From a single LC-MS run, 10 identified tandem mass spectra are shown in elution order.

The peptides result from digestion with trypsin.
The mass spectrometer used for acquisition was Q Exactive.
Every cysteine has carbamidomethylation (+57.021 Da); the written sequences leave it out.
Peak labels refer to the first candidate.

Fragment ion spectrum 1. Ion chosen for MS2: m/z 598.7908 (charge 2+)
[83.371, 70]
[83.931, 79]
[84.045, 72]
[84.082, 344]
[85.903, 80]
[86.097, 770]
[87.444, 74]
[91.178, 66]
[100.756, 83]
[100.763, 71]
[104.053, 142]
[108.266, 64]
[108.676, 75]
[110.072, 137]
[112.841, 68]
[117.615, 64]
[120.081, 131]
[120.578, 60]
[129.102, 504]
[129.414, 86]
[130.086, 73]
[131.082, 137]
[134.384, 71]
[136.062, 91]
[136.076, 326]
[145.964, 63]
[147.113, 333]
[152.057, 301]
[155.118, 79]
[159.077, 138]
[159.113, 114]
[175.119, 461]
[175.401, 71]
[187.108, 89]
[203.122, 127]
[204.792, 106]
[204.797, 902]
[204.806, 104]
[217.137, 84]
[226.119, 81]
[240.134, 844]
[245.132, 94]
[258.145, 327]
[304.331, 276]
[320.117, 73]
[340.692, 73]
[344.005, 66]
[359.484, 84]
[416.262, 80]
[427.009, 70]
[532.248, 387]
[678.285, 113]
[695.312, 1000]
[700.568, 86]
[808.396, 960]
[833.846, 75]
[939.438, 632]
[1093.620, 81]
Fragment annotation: 175.119 -> y1 +R, 532.248 -> y4 +NNE, 695.312 -> y5 +Y, 808.396 -> y6 +L, 939.438 -> y7 +M, 159.077 -> b2 +AS, 258.145 -> b3 +V, 678.285 -> y5-NH3, 240.134 -> b3-H2O, 131.082 -> a2, 159.113 -> internal SV-CO, 187.108 -> internal SV, 217.137 -> internal ML-CO, 245.132 -> internal ML, 84.045 -> imm(E-H2O), 86.097 -> imm(L/I), 104.053 -> imm(M), 136.076 -> imm(Y)
Putative peptide: ASVMLYNNER
Probability: 99%
PTMs: none | Elemental formula: C50H81N15O17S | Calculated mass: 1195.5656 Da | Precursor error: +1.2 ppm

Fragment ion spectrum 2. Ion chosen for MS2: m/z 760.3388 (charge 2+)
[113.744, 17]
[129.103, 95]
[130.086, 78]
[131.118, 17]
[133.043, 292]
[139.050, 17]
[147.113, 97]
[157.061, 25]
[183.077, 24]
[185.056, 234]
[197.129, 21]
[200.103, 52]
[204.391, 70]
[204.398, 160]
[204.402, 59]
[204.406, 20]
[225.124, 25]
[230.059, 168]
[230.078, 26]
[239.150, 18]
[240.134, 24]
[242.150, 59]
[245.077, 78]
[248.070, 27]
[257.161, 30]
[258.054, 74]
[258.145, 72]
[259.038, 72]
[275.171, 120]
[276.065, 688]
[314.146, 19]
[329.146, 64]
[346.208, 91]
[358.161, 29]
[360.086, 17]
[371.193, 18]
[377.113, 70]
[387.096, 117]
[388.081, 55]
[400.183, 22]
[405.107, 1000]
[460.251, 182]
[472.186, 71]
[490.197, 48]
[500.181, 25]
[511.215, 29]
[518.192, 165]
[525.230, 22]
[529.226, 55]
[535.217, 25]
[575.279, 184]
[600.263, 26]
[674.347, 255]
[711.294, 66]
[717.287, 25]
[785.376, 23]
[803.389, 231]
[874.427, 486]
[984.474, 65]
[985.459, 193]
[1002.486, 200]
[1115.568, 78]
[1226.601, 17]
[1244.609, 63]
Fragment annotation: 147.113 -> y1 +K, 275.171 -> y2 +Q, 346.208 -> y3 +A, 460.251 -> y4 +N, 575.279 -> y5 +D, 674.347 -> y6 +V, 803.389 -> y7 +E, 874.427 -> y8 +A, 1002.486 -> y9 +Q, 1115.568 -> y10 +L, 1244.609 -> y11 +E, 276.065 -> b2 +CD, 405.107 -> b3 +E, 518.192 -> b4 +L, 717.287 -> b6 +QA, 129.103 -> y1-H2O, 130.086 -> y1-NH3, 257.161 -> y2-H2O, 258.145 -> y2-NH3, 785.376 -> y7-H2O, 984.474 -> y9-H2O, 985.459 -> y9-NH3, 1226.601 -> y11-H2O, 258.054 -> b2-H2O, 387.096 -> b3-H2O, 500.181 -> b4-H2O, 133.043 -> a1, 248.070 -> a2, 377.113 -> a3, 490.197 -> a4, 200.103 -> internal QA, 230.078 -> internal DN, 242.150 -> internal LQ, 245.077 -> internal DE, 314.146 -> internal NAQ, 329.146 -> internal QAE, 358.161 -> internal DEL, 371.193 -> internal ELQ, 400.183 -> internal VDNA
Putative peptide: CDELQAEVDNAQK
Probability: 99%
PTMs: only the fixed ones | Elemental formula: C60H98N18O26S | Calculated mass: 1518.6620 Da | Precursor error: +0.7 ppm

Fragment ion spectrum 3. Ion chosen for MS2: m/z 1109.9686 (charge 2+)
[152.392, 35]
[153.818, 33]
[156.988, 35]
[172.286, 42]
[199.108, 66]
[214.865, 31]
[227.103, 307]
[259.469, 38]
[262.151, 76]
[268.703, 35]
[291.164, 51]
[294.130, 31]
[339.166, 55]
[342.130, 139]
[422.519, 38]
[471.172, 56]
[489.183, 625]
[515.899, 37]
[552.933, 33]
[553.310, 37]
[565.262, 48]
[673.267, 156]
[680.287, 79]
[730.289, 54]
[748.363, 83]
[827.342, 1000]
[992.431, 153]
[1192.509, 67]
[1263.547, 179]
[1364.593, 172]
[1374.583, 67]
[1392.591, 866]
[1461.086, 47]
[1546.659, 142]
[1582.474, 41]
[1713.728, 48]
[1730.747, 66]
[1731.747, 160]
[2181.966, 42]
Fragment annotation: 489.183 -> y4, 673.267 -> y6 +PS, 730.289 -> y7 +G, 827.342 -> y8 +P, 748.363 -> b6, 992.431 -> b8 +ED, 1192.509 -> b10 +AE, 1263.547 -> b11 +A, 1392.591 -> b12 +E, 1546.659 -> b14 +PG, 1730.747 -> b16 +PS, 471.172 -> y4-H2O, 1374.583 -> b12-H2O, 1713.728 -> b16-NH3, 1364.593 -> a12, 199.108 -> internal EP-CO, 227.103 -> internal EP, 339.166 -> internal PGPS, 342.130 -> internal PED, 565.262 -> internal PGPSPE
Putative peptide: YREIADEDAEAEPGPSPEDE
Probability: 90%
PTMs: none | Elemental formula: C92H135N23O41 | Calculated mass: 2217.9186 Da | Precursor error: +1.8 ppm

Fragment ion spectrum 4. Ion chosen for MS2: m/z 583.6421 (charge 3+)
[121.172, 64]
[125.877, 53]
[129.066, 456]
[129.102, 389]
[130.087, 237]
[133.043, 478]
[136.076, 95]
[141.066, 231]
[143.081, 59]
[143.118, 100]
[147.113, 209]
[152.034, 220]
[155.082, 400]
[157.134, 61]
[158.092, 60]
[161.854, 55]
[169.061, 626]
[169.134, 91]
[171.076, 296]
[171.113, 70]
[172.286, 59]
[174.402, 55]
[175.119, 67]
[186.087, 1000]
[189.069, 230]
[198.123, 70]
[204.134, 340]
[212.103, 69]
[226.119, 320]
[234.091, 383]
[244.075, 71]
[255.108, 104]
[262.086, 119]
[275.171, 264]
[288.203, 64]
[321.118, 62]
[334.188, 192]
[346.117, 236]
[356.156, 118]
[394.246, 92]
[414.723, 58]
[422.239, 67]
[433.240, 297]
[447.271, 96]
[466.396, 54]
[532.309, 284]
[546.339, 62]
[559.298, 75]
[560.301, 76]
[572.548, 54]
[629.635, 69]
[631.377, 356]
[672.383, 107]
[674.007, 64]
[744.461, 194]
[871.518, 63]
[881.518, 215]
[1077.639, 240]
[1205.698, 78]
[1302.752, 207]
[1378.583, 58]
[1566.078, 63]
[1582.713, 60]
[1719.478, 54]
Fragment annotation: 147.113 -> y1 +K, 204.134 -> y2 +G, 275.171 -> y3 +A, 433.240 -> y5 +GT, 532.309 -> y6 +V, 631.377 -> y7 +V, 744.461 -> y8 +I, 881.518 -> y9 +H, 1077.639 -> y11 +PV, 1205.698 -> y13 +GA, 1302.752 -> y14 +P, 186.087 -> b2 +GQ, 346.117 -> b3 +C, 129.102 -> y1-H2O, 130.087 -> y1-NH3, 169.061 -> b2-NH3, 158.092 -> a2, 129.066 -> internal GA, 155.082 -> internal PG, 226.119 -> internal PGA, 234.091 -> internal CT-CO, 244.075 -> internal CT-H2O, 262.086 -> internal CT, 334.188 -> internal PVH, 422.239 -> internal PGAPV, 447.271 -> internal PVHI, 546.339 -> internal PVHIV, 559.298 -> internal PGAPVH, 133.043 -> imm(C(cam))
Putative peptide: GQCTPGAPVHIVVGTAGK
Probability: 99%
PTMs: only the fixed ones | Elemental formula: C75H125N23O23S | Calculated mass: 1747.9039 Da | Precursor error: +0.3 ppm

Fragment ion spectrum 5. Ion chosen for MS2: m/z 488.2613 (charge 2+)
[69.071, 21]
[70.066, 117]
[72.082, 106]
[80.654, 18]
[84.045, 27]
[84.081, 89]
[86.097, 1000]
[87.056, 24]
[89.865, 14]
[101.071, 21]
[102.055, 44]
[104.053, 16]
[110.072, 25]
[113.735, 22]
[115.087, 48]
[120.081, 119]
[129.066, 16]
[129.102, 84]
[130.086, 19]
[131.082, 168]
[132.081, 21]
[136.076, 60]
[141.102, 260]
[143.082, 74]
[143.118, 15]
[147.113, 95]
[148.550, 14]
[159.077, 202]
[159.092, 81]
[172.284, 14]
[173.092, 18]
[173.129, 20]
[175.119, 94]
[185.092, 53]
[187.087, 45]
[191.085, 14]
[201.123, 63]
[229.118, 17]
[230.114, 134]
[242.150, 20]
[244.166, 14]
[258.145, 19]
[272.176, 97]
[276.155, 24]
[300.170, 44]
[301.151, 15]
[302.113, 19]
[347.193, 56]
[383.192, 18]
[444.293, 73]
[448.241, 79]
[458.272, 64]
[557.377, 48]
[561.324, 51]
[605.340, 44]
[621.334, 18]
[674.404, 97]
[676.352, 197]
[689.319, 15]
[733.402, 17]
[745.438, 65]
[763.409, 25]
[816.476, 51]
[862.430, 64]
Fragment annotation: 147.113 -> y1 +K, 276.155 -> y2 +E, 347.193 -> y3 +A, 448.241 -> y4 +T, 561.324 -> y5 +I, 676.352 -> y6 +D, 862.430 -> y7 +W, 300.170 -> b2 +IW, 129.102 -> y1-H2O, 130.086 -> y1-NH3, 258.145 -> y2-H2O, 272.176 -> a2, 173.092 -> internal TA, 201.123 -> internal DI-CO, 229.118 -> internal DI, 302.113 -> internal WD, 84.045 -> imm(E-H2O), 84.081 -> imm(K-NH3), 86.097 -> imm(L/I), 102.055 -> imm(E), 159.092 -> imm(W)
Putative peptide: IWDITAEK
Probability: 99%
PTMs: none | Elemental formula: C45H70N10O14 | Calculated mass: 974.5073 Da | Precursor error: +0.8 ppm
Probable second peptide in the scan: AGLQFPVSR/2 at m/z 487.77, with 129.066 -> b2, 175.119 -> y1, 242.150 -> b3, 458.272 -> y4, 605.340 -> y5, 733.402 -> y6

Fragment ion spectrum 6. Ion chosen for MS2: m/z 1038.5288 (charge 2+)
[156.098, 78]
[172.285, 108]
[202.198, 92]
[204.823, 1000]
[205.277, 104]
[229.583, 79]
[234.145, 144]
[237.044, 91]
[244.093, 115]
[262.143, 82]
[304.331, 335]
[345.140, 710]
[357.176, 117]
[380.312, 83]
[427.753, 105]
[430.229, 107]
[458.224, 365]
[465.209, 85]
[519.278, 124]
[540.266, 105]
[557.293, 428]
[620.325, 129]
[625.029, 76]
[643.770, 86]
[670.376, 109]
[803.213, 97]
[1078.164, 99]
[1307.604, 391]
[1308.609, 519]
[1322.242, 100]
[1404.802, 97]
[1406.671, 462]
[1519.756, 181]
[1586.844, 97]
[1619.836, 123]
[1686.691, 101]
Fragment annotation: 234.145 -> y2 +SK, 519.278 -> y5 +GEV, 620.325 -> y6 +T, 1307.604 -> y13, 1406.671 -> y14 +V, 1519.756 -> y15 +I, 345.140 -> b3 +TDQ, 458.224 -> b4 +I, 557.293 -> b5 +V, 670.376 -> b6 +I, 540.266 -> b5-NH3, 430.229 -> a4, 244.093 -> internal DQ, 357.176 -> internal DQI, 1308.609 -> y13 isotope
Putative peptide: TDQIVIVGDQSSNVTGEVSK
Probability: 90%
PTMs: none | Elemental formula: C86H146N24O35 | Calculated mass: 2075.0382 Da | Precursor error: +2.3 ppm

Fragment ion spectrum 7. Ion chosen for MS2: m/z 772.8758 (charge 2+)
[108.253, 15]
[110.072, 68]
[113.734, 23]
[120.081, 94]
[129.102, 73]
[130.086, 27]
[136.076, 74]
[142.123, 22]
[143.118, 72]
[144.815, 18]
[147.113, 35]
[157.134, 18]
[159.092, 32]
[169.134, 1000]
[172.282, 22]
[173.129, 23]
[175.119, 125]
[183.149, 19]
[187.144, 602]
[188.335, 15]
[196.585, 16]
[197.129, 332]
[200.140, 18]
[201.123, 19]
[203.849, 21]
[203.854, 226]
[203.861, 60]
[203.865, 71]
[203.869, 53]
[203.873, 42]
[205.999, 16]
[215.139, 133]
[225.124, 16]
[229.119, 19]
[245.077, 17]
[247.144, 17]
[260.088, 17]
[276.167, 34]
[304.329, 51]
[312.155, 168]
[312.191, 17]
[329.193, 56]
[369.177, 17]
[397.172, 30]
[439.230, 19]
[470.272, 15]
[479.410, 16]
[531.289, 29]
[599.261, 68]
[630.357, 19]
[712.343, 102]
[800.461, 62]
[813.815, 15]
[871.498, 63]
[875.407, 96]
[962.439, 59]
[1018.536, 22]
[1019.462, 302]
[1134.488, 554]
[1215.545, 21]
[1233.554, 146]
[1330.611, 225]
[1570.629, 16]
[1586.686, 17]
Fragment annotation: 175.119 -> y1 +R, 276.167 -> y2 +T, 439.230 -> y3 +Y, 599.261 -> y4 +C, 712.343 -> y5 +L, 875.407 -> y6 +Y, 962.439 -> y7 +S, 1019.462 -> y8 +G, 1134.488 -> y9 +D, 1233.554 -> y10 +V, 1330.611 -> y11 +P, 215.139 -> b2 +TI, 312.191 -> b3 +P, 1215.545 -> y10-H2O, 197.129 -> b2-H2O, 187.144 -> a2, 260.088 -> internal DGS, 312.155 -> internal PVD, 369.177 -> internal PVDG, 136.076 -> imm(Y)
Putative peptide: TIPVDGSYLCYTR
Probability: 99%
PTMs: only the fixed ones | Elemental formula: C68H105N17O22S | Calculated mass: 1543.7341 Da | Precursor error: +1.9 ppm

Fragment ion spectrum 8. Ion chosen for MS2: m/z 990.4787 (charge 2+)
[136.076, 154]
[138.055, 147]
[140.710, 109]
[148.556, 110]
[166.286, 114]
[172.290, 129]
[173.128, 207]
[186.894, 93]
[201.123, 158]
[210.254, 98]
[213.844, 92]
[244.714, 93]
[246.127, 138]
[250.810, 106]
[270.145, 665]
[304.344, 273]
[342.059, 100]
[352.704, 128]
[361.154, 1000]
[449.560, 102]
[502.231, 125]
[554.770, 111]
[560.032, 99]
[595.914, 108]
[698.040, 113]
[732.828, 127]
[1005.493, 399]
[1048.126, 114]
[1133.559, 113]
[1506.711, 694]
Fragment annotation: 1005.493 -> y9, 1133.559 -> y10 +Q, 1506.711 -> y13 +PFE, 201.123 -> b2 +SL, 361.154 -> b3 +C, 173.128 -> a2, 502.231 -> internal PFEQ
Putative peptide: SLCIPFEQPMEITADTK
Probability: 90%
PTMs: only the fixed ones | Elemental formula: C86H138N20O29S2 | Calculated mass: 1978.9380 Da | Precursor error: +2.4 ppm

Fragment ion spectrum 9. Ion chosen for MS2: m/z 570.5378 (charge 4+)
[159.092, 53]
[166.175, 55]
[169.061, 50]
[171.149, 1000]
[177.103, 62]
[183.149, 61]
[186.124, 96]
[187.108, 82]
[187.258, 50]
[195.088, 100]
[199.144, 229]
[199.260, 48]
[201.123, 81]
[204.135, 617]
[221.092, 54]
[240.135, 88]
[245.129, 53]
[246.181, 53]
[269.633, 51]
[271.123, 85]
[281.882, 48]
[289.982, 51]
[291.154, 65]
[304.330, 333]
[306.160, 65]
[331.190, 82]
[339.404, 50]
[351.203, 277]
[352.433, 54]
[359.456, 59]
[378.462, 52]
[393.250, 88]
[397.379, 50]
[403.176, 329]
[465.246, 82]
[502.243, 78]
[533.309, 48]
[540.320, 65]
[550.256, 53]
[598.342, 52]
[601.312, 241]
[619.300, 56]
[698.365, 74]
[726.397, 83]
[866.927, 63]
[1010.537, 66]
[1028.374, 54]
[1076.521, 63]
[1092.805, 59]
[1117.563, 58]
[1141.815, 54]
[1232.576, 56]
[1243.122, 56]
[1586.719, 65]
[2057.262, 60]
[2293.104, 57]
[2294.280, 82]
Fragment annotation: 204.135 -> y2 +GK, 351.203 -> y3 +F, 465.246 -> y4 +N, 1076.521 -> y9, 199.144 -> b2 +VV, 601.312 -> b5 +MRD, 698.365 -> b6 +P, 186.124 -> y2-H2O, 187.108 -> y2-NH3, 171.149 -> a2, 221.092 -> internal GY, 245.129 -> internal PF, 403.176 -> internal MRD, 502.243 -> internal VMRD
Putative peptide: VVMRDPFAMRPFFGYNFGK
Probability: 90%
PTMs: none | Elemental formula: C108H155N27O24S2 | Calculated mass: 2278.1180 Da | Precursor error: +1.8 ppm

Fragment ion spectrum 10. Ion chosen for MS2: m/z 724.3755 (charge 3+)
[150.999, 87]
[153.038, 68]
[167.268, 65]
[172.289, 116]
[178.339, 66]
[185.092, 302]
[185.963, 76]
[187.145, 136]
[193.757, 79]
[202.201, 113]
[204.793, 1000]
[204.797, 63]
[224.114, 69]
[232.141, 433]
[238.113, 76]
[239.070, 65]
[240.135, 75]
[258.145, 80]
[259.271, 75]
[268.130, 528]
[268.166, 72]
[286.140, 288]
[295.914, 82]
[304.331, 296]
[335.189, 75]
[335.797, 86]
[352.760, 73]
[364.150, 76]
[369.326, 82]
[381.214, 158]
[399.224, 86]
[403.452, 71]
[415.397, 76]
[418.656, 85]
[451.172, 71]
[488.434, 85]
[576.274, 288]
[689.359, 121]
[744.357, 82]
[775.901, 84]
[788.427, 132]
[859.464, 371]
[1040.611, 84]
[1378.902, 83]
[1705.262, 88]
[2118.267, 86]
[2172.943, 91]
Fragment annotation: 232.141 -> y2 +GR, 576.274 -> y5 +TQD, 689.359 -> y6 +I, 788.427 -> y7 +V, 859.464 -> y8 +A, 185.092 -> b2 +(+42.01)-AA, 286.140 -> b3 +T, 399.224 -> b4 +L, 268.130 -> b3-H2O, 381.214 -> b4-H2O, 744.357 -> b7-H2O, 258.145 -> a3, 364.150 -> internal EAY
Putative peptide: (+42.01)-AATLEAYVNHTVAVITQDGR
Probability: 90%
PTMs: acetylation on the N-terminus | Elemental formula: C94H151N27O32 | Calculated mass: 2170.1018 Da | Precursor error: +1.3 ppm